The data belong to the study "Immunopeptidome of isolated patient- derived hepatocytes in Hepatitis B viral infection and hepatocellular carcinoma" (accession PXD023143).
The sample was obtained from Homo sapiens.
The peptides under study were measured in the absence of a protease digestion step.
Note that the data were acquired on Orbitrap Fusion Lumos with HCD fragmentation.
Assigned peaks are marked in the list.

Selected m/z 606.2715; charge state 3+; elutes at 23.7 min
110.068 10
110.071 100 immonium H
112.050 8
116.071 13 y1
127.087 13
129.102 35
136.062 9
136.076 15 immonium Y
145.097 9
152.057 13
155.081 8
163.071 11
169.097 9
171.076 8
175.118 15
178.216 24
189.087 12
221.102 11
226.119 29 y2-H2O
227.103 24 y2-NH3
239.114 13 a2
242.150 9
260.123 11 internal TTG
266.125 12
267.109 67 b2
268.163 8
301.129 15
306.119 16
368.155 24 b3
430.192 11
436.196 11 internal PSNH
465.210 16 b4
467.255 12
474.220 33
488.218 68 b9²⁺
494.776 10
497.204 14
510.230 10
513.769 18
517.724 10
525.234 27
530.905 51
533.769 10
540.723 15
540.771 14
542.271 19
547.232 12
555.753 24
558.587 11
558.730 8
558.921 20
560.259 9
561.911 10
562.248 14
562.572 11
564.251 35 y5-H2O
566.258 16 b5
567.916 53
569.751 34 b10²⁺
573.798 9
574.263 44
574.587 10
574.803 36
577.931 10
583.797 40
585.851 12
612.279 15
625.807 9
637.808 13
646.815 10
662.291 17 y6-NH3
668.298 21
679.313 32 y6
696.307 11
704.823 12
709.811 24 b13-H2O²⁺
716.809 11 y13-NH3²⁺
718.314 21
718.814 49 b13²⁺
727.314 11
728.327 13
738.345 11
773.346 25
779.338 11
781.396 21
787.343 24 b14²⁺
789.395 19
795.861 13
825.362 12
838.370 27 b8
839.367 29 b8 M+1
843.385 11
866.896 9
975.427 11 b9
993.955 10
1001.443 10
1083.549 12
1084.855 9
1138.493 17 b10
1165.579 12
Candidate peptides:
1) HETPTTGNHYPSNHQP (prob. 0.99)
Modified residues: none | Calculated monoisotopic mass: 1815.7925 Da | Intensity explained: 38% | Bonds covered: 10 of 15 | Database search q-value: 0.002 | Measured neutral mass: 1815.793 Da | Order taken from the database: H1-E2, T6-N8, P11-N13